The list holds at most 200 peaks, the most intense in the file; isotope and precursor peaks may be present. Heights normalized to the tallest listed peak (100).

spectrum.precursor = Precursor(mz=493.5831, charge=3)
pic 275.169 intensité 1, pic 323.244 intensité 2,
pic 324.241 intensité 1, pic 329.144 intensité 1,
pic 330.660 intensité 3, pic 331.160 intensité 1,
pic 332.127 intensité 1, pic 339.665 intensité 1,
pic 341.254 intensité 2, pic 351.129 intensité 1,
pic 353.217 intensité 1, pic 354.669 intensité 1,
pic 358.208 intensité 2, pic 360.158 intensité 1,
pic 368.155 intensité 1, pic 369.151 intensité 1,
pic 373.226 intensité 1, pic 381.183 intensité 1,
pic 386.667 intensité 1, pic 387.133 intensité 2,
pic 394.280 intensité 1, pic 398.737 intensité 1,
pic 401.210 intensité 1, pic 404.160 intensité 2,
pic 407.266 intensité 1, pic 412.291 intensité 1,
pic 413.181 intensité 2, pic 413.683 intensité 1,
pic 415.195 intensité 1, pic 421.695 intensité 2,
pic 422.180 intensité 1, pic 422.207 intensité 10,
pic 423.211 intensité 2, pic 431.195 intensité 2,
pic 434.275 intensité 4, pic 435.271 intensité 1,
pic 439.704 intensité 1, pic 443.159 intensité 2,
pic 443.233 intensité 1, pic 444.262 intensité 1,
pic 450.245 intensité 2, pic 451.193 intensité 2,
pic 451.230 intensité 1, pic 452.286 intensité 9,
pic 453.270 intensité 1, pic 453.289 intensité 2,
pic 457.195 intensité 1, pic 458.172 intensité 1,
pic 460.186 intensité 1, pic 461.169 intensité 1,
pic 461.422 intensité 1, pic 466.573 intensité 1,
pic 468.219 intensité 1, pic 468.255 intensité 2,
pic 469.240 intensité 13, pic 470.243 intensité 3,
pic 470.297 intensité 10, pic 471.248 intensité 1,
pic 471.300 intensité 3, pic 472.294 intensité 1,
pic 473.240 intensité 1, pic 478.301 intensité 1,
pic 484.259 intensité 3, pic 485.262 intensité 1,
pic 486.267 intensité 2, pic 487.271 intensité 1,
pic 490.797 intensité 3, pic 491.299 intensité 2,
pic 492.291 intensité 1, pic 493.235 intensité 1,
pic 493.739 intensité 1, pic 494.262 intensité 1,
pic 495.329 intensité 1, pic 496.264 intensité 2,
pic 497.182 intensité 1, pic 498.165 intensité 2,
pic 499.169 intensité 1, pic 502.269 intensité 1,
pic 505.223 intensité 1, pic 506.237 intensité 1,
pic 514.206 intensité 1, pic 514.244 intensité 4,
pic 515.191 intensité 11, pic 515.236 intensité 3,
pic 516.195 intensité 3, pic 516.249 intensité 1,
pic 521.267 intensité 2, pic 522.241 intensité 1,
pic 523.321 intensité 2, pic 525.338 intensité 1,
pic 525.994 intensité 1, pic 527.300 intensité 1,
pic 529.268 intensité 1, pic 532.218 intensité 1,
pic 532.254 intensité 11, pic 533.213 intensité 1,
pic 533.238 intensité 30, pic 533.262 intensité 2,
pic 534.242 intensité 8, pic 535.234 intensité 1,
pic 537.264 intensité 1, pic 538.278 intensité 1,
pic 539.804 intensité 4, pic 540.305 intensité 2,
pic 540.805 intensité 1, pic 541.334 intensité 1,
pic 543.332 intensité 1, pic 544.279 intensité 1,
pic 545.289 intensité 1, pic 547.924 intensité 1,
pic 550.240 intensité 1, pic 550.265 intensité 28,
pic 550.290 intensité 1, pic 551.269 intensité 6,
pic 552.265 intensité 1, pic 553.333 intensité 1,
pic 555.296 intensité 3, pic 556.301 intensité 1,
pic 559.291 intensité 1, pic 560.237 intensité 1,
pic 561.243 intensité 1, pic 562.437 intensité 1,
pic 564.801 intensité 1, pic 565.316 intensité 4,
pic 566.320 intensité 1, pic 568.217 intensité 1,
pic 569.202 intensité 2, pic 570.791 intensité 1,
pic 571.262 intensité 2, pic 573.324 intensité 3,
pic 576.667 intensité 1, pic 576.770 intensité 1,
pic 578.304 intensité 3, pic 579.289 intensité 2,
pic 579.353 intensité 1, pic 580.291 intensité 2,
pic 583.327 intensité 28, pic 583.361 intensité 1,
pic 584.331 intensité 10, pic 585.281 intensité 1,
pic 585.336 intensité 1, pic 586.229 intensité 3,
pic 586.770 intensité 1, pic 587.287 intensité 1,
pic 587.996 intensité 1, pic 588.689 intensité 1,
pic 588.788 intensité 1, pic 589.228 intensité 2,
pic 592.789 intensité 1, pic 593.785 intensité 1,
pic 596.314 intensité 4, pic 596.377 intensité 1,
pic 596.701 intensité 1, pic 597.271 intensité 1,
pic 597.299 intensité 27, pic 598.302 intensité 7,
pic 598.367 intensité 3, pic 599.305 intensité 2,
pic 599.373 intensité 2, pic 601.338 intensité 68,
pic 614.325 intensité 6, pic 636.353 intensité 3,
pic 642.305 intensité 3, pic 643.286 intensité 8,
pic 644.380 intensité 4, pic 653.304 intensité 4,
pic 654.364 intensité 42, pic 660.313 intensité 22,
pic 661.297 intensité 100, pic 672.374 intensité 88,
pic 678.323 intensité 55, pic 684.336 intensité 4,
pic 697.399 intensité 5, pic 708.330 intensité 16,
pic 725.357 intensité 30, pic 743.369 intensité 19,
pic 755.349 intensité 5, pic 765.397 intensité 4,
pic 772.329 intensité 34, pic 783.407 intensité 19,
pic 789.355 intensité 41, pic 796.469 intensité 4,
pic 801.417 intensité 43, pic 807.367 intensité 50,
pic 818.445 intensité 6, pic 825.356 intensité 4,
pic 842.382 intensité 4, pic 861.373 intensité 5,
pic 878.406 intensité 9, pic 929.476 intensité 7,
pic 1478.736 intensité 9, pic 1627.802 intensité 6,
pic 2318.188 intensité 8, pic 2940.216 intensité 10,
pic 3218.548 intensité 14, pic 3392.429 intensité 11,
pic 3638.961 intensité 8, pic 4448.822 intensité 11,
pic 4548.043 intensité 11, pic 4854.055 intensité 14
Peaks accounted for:
275.17 y3+
323.24 b3-H2O+
329.14 internal AEQ
332.13 internal EMA
339.67 y6++
341.25 b3+
358.21 y4-CH4SO+
360.16 internal VEM
401.21 b7++
404.16 internal QQM[Oxidation]
422.21 y4+
423.21 y4+ isotope
431.20 y8-NH3++
439.70 y8++
452.29 b4-H2O+
453.27 b4-NH3+
453.29 b4-H2O+ isotope
460.19 internal MAEQ
461.17 internal EMAE
470.30 b4+
471.30 b4+ isotope
473.24 internal LVEM
486.27 y5-CH4SO+
487.27 y5-CH4SO+ isotope
505.22 y9++
529.27 b9++
533.24 y5-NH3+
534.24 y5-NH3+ isotope
550.27 y5+
551.27 y5+ isotope
583.33 b5-H2O+
584.33 b5-H2O+ isotope
585.34 b5-H2O+ 2nd isotope
593.79 b10-H2O++
601.34 b5+
614.33 y6-CH4SO+
644.38 a6+
654.36 b6-H2O+
661.30 y6-NH3+
672.37 b6+
678.32 y6+
743.37 y7-CH4SO+
783.41 b7-H2O+
789.36 y7-H2O+
801.42 b7+
807.37 y7+
861.37 y8-NH3+
878.41 y8+
929.48 b8+
1478.74 prec+
Sequence: KLVEMAEQQM[Oxidation]AGK (high)
Formula: C61H107N17O21S2; Matched intensity: 61%; Bond coverage: 8 of 12; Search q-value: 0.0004

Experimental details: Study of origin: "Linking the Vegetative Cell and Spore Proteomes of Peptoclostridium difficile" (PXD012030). The material is from Clostridioides difficile 630. Sample details: strain: 630; method: 15N metabolic labelling; ZIC-HILIC fractionation; nanoLC FT-ICR MS/MS. Proteolysis: trypsin.